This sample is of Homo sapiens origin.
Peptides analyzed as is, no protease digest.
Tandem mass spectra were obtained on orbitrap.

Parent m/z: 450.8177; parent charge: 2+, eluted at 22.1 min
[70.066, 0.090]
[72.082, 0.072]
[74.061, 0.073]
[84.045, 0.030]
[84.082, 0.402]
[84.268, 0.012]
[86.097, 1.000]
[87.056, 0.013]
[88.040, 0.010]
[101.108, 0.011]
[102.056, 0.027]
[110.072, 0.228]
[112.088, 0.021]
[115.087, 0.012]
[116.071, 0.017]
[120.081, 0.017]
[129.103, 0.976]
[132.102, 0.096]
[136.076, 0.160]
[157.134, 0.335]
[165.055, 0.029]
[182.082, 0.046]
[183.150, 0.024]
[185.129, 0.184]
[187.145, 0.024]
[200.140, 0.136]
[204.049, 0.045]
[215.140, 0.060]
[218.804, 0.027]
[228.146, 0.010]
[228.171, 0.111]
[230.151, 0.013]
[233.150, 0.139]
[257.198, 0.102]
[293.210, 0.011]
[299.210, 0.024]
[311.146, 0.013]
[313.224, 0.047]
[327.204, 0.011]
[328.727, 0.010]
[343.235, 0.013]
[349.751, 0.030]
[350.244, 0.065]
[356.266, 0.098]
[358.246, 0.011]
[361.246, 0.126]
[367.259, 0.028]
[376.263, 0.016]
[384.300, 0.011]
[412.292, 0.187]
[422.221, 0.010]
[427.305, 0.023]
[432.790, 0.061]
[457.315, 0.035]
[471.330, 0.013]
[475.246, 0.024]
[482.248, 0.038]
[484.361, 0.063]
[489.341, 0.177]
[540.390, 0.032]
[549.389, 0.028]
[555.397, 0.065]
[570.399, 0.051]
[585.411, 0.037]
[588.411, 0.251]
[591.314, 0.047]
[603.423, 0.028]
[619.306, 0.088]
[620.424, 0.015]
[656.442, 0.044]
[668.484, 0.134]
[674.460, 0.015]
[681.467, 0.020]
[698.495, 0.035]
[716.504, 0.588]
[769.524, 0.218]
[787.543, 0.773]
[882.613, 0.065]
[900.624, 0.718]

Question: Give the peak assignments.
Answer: 72.082 Imm-V | 74.061 Imm-T | 84.082 Imm-K-NH3 | 86.097 Imm-L/I | 101.108 Imm-K | 132.102 y1 | 157.134 a2 | 185.129 b2 | 200.140 AK internal | 215.140 y2-H2O | 228.171 KV internal | 230.151 KT internal | 233.150 y2 | 257.198 KK internal | 299.210 AKV internal | 313.224 b3 | 343.235 y3-H2O | 349.751 y6-H2O(2+) | 350.244 y6-NH3(2+) | 356.266 KVK internal | 358.246 KKT internal | 361.246 y3 | 376.263 b7-H2O(2+) | 384.300 a4 | 412.292 b4 | 427.305 AKVK internal | 457.315 VKKT internal | 471.330 y4-H2O | 484.361 KVKK internal | 489.341 y4 | 540.390 b5 | 570.399 y5-H2O | 588.411 y5 | 668.484 b6 | 698.495 y6-H2O | 716.504 y6 | 787.543 y7 | 900.624 p

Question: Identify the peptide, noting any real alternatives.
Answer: LAKVKKTL
Confidence: 0.99

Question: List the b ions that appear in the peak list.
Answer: b2, b3, b4, b5 and b6.

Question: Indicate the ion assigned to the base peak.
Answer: The signal at m/z 86.097 is annotated Imm-L/I: the immonium ion of leucine or isoleucine.